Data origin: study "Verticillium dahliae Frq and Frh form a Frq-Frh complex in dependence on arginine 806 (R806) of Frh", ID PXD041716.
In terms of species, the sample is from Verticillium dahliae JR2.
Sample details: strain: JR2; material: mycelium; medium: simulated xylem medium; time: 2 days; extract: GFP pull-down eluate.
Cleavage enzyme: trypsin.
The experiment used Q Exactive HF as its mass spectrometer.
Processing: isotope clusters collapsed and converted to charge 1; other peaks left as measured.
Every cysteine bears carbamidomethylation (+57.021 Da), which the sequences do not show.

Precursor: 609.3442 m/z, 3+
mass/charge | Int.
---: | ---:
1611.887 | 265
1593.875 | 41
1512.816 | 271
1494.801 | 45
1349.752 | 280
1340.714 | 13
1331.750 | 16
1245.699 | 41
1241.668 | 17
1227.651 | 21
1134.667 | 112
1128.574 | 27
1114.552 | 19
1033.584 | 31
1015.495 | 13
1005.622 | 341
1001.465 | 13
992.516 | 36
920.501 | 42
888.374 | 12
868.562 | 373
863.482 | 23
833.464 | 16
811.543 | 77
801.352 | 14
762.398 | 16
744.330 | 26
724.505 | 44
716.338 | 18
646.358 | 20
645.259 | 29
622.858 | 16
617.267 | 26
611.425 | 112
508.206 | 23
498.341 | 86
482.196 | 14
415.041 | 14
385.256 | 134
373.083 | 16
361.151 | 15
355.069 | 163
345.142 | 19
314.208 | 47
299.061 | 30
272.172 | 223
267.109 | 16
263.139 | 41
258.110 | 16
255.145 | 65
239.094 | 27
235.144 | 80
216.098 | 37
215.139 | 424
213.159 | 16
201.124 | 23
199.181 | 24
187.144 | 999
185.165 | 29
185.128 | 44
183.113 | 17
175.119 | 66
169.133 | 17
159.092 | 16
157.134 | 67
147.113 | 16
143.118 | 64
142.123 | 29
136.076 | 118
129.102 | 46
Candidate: TLVYSQEHGSILIIPR
Conf.: 0.99
Mods: none; Elemental formula: C83H136N22O24; Calculated mass: 1825.0098 Da; Error: +0.5 ppm; Share of listed intensity explained: 82%; Backbone bonds with an ion: 13 of 15; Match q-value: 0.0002; Measured neutral mass: 1825.011 Da; Order not shown by the fragments: T1-L2, S5-Q6
Ion assignments:
136.076 → imm Y
175.119 → y1
183.113 → internal SI-H2O
185.165 → internal LV-CO
187.144 → a2
201.124 → internal SI
213.159 → internal LV
215.139 → b2
216.098 → internal SQ
235.144 → internal VY-CO
255.145 → y2-NH3
258.110 → internal QE
263.139 → internal VY
267.109 → internal EH
272.172 → y2
314.208 → b3
345.142 → internal SQE
385.256 → y3
482.196 → internal SQEH
498.341 → y4
508.206 → internal YSQE
611.425 → y5
622.858 → y11-H2O²⁺
724.505 → y6
811.543 → y7
868.562 → y8
1005.622 → y9
1134.667 → y10
1245.699 → y11-NH3
1331.750 → y12-H2O
1349.752 → y12
1494.801 → y13-H2O
1512.816 → y13
1593.875 → y14-H2O
1611.887 → y14